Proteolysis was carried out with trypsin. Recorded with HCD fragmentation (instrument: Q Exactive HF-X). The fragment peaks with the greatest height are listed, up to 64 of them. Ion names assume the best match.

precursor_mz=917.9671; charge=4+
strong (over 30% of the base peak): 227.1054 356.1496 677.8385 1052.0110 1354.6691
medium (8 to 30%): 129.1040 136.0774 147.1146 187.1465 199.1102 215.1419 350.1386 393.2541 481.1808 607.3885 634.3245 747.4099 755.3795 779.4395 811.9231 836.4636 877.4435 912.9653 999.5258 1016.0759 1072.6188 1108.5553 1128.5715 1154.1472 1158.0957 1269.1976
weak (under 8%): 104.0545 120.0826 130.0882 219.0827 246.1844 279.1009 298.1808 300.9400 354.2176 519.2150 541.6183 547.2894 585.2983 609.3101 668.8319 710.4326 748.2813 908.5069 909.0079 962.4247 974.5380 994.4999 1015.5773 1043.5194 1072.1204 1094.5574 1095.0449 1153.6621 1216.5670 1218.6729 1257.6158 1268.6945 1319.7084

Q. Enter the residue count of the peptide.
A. Residues: 33.

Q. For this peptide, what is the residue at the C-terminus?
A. Lysine (K)

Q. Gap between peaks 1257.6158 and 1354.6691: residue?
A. Measured gap 97.0533 versus residue mass 97.0528: a match to proline (P).

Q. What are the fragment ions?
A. 147.1146 = y1, 246.1844 = y2, 393.2541 = y3, 607.3885 = y5, 779.4395 = y7, 836.4636 = y8, 999.5258 = y9, 1128.5715 = y10, 1257.6158 = y11, 1354.6691 = y12, 677.8385 = y12²⁺, 710.4326 = b7, 634.3245 = b12²⁺, 755.3795 = b14²⁺, 811.9231 = b15²⁺, 541.6183 = b15³⁺, 877.4435 = b16²⁺, 585.2983 = b16³⁺, 912.9653 = b17²⁺, 994.4999 = b18²⁺, 1052.0110 = b19²⁺, 1108.5553 = b20²⁺, 1158.0957 = b21²⁺, 129.1040 = y1-H2O, 130.0882 = y1-NH3, 668.8319 = y12-H2O²⁺, 187.1465 = internal-TI-CO, 199.1102 = internal-PE-CO, 215.1419 = internal-TI, 227.1054 = internal-PE, 279.1009 = internal-YD, 350.1386 = internal-AYD, 354.2176 = internal-KPGA, 356.1496 = internal-PEE, 481.1808 = internal-MAYD, 519.2150 = internal-PEEY, 104.0545 = immonium M, 120.0826 = immonium F, 136.0774 = immonium Y

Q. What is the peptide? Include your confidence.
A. IDKPGAKPDDVMNQLMAYDLVPEEYGGDTIFVK - 0.99

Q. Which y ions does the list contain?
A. y1, y2, y3, y5, y7, y8, y9, y10, y11 and y12.

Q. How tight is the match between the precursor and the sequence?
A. The calculated m/z comes out at 917.9520, for an error of +16.4 ppm.

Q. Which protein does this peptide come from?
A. Translation initiation factor IF-2 (infB, A0AB35FX10, Leuconostoc gelidum), residues 448 to 480 (not unique: other genes encoding it, 1).

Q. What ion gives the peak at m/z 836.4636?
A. The m/z 836.4636 peak is y8, meaning the last 8 residues (GGDTIFVK), charge 1+.